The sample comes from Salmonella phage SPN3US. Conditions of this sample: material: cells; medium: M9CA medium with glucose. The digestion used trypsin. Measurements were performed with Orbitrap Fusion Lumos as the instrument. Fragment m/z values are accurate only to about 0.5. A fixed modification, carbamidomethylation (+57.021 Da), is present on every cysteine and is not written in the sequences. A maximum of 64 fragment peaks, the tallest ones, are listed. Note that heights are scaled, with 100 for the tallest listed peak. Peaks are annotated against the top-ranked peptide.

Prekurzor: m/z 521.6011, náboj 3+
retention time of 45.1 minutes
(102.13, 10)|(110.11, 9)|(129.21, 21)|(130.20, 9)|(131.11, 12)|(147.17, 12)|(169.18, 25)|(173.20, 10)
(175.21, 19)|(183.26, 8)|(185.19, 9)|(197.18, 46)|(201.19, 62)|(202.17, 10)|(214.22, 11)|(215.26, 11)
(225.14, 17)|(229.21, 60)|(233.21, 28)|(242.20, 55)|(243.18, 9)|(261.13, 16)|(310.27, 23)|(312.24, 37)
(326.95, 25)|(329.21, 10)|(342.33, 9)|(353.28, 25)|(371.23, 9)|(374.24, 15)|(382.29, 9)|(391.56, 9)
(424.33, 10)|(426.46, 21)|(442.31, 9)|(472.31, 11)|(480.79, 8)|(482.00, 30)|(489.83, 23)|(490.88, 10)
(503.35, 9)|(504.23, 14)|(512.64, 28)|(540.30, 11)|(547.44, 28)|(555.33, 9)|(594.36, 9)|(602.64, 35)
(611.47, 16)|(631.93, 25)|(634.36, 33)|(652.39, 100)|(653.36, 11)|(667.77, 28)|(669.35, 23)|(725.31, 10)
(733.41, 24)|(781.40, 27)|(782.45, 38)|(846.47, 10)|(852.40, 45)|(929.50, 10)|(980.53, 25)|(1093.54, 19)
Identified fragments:
y(1) 175.21
y(4) 555.33
y(5) 652.39
y(5)^2 326.95
y(6) 781.40
y(7) 852.40
y(8) 980.53
y(9) 1093.54
y(9)^2 547.44
y(10)^2 611.47
b(2) 229.21
b(3) 342.33
b(7) 782.45
y(5)-H2O 634.36
a(2) 201.19
a(4) 442.31
y(6)^2 or b(7)^2 391.56
immonium H 110.11
y(5) isotope 653.36
Interpretation: VEIQLQAEPEHNR
Assignment confidence: firm, 99%
Formula: C66H107N21O23 | Mass error: -2.2 ppm | Bond coverage: 9 of 12 | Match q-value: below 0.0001 | Neutral mass: 1561.781 Da | Residues whose order the peaks leave open: V1-E2, E10-N12